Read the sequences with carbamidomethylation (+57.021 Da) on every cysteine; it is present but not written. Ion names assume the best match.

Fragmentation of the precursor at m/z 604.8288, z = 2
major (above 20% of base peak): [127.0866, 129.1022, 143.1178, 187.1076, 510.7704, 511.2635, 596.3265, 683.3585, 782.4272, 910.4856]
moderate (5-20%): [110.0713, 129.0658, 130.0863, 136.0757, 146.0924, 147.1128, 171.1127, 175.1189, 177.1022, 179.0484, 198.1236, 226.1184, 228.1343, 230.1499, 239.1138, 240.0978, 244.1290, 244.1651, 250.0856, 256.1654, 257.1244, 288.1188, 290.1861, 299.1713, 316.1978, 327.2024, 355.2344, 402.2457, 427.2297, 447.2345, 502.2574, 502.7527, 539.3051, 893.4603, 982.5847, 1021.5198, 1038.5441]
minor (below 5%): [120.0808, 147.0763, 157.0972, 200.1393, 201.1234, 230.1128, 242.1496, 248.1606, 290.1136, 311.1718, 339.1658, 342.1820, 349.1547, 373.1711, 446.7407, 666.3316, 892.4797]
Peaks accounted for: imm. H (110.0713); a2+ (143.1178); b2+ (171.1127); y1+ (175.1189); int. VS (187.1076); int. QV-CO (200.1393); int. VSG-H2O (226.1184); int. QV (228.1343); int. LQ (242.1496); int. VSG (244.1290); int. QQ (257.1244); b3+ (299.1713); y7++ (342.1820); y4+ (402.2457); b4+ (427.2297); y9-H2O++ (446.7407); y9-NH3++ (447.2345); y10-H2O++ (510.7704); y10-NH3++ (511.2635); y5+ (539.3051); y6+ (596.3265); y7-NH3+ (666.3316); y7+ (683.3585); y8+ (782.4272); y9-H2O+ (892.4797); y9-NH3+ (893.4603); y9+ (910.4856); y10-NH3+ (1021.5198); y10+ (1038.5441)
ID: GLQQVSGHGGLR
Estimated confidence: firm
Competing matches: none in contention
PTMs: none | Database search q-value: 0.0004 | Protein match: NADH dehydrogenase [ubiquinone] 1 alpha subcomplex subunit 12 (NDUFA12, O97725) | Residues: 10-21 | Protein's organism: Bos taurus

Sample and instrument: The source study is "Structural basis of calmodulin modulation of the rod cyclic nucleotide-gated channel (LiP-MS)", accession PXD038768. The origin of the sample is Bos taurus. Recorded for this sample: material: rod outer segment membranes. Peptides were generated by digestion with trypsin. Run on Orbitrap Exploris 480, fragmented with HCD.